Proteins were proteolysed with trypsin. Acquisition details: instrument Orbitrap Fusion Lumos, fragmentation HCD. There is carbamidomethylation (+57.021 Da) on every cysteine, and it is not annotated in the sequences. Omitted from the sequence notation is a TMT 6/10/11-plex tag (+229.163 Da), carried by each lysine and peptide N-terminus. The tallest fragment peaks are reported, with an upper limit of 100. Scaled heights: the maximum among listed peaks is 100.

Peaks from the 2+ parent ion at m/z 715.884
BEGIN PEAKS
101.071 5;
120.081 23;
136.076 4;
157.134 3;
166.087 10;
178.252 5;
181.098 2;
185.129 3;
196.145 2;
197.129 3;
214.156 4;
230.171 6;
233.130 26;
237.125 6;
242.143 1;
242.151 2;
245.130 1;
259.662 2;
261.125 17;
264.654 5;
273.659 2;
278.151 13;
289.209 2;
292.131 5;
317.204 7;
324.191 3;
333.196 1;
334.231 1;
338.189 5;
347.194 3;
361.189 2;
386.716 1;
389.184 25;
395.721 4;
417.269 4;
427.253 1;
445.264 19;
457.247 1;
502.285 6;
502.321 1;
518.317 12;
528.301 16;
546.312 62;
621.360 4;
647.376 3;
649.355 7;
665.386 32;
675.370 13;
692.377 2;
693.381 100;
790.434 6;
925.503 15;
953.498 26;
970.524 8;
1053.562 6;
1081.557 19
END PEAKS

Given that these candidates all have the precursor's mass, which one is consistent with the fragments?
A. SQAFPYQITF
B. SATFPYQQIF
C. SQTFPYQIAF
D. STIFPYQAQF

C fits best.

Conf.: firm
What each peak is: y1 +F 166.087 | y2 +A 237.125 | b1 +S 317.204 | b2 +Q 445.264 | b3 +T 546.312 | b4 +F 693.381 | b5 +P 790.434 | b6 +Y 953.498 | b7 +Q 1081.557 | b2-H2O 427.253 | b3-H2O 528.301 | b4-H2O 675.370 | a1 289.209 | a2 417.269 | a3 518.317 | a4 665.386 | a6 925.503 | a7 1053.562 | internal IA-CO 157.134 | internal IA 185.129 | internal QI-CO 214.156 | internal PY-CO 233.130 | internal QI 242.151 | internal FP 245.130 | internal PY 261.125 | internal YQ 292.131 | internal PYQ 389.184 | Imm-Q 101.071 | Imm-F 120.081 | Imm-Y 136.076 | cleaved tag 230.171